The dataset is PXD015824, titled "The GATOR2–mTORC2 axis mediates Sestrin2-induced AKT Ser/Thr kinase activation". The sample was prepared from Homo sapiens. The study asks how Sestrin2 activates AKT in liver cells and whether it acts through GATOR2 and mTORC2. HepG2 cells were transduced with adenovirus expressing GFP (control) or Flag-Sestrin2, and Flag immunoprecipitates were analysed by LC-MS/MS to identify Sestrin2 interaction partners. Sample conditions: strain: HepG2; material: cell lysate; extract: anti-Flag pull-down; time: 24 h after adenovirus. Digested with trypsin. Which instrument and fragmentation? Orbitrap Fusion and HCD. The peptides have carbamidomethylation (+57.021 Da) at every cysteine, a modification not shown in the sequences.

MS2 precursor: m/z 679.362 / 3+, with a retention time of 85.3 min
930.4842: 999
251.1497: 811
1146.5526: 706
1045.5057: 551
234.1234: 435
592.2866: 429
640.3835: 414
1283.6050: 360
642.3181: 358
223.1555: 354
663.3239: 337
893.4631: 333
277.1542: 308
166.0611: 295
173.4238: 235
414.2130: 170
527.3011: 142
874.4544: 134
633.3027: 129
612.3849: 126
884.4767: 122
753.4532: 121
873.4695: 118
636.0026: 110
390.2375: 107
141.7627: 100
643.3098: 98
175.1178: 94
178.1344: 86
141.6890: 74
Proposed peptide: unassigned
Precursor neutral mass: 2035.064 Da